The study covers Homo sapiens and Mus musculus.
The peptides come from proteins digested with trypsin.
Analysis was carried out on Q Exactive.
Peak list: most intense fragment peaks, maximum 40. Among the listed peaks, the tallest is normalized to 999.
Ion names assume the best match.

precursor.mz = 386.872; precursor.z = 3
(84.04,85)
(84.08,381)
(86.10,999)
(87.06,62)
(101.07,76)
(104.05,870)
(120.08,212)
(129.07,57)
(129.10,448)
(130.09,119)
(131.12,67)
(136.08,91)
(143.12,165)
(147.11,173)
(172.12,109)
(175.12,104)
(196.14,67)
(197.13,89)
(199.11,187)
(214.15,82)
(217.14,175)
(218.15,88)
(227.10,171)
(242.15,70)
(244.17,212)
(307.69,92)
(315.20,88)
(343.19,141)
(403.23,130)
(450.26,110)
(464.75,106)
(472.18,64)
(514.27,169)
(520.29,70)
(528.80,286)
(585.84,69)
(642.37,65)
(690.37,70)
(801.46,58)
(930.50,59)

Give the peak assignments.
147.11 (y1), 244.17 (y2), 315.20 (y3), 801.46 (y7), 930.50 (y8), 343.19 (y9+++), 129.10 (y1-H2O), 130.09 (y1-NH3), 199.11 (internal PE-CO), 227.10 (internal PE), 472.18 (internal PEMN), 84.04 (imm E-H2O), 84.08 (imm K-NH3), 86.10 (imm L/I), 87.06 (imm N), 104.05 (imm M)

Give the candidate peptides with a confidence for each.
1) MPEMNIKAPK (99%)